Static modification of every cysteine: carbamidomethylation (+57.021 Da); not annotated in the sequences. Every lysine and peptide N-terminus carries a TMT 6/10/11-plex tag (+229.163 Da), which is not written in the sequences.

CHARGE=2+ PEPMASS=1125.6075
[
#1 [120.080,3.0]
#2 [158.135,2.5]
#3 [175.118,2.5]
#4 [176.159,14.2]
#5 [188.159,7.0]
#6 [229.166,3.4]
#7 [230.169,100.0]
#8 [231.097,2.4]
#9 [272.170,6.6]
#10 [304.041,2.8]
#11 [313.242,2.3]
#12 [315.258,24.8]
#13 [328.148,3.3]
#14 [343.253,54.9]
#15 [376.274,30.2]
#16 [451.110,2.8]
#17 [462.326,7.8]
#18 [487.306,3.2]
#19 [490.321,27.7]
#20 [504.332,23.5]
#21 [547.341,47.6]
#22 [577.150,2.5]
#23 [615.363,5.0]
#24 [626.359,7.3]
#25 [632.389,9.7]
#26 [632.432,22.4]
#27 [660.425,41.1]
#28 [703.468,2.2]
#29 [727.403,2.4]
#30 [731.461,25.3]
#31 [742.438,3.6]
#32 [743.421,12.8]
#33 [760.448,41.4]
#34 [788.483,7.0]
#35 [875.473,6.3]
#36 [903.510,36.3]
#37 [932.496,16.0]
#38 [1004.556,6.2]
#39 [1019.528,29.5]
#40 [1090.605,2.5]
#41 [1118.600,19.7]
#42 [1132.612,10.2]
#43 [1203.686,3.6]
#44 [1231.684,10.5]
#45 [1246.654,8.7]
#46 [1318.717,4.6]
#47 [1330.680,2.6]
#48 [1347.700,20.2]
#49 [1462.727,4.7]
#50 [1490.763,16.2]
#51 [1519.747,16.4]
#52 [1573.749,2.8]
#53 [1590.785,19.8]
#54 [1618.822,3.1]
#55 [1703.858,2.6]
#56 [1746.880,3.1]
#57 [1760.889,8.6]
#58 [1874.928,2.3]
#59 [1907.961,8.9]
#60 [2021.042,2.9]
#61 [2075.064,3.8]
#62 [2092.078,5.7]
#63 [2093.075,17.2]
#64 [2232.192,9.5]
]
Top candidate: LFGIAGDTNISGDQQQK, confident, 99%
Modified residues: only the fixed ones | Bond coverage: 16 of 16 | Organism: Nematostella vectensis | Neutral mass: 2249.200 Da
Assignments: 120.080 immonium F | 230.169 cleaved tag | 315.258 a1 | 343.253 b1 | 376.274 y1 | 462.326 a2 | 487.306 y2-NH3 | 490.321 b2 | 504.332 y2 | 547.341 b3 | 615.363 y3-NH3 | 632.389 y3 | 632.432 a4 | 660.425 b4 | 703.468 a5 | 731.461 b5 | 742.438 y4-H2O | 743.421 y4-NH3 | 760.448 y4 | 788.483 b6 | 875.473 y5 | 903.510 b7 | 932.496 y6 | 1004.556 b8 | 1019.528 y7 | 1090.605 a9 | 1118.600 b9 | 1132.612 y8 | 1203.686 a10 | 1231.684 b10 | 1246.654 y9 | 1318.717 b11 | 1330.680 y10-NH3 | 1347.700 y10 | 1462.727 y11 | 1490.763 b13 | 1519.747 y12 | 1573.749 y13-NH3 | 1590.785 y13 | 1618.822 b14 | 1703.858 y14 | 1746.880 b15 | 1760.889 y15 | 1874.928 b16 | 1907.961 y16

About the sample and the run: The sample was obtained from Nematostella vectensis. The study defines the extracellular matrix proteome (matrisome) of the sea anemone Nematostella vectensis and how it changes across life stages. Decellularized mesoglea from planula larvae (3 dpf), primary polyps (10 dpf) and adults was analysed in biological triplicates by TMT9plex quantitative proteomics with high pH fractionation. Conditions of this sample: material: decellularized mesoglea (extracellular matrix). The protease here was trypsin. What were the spectra measured on? Q Exactive.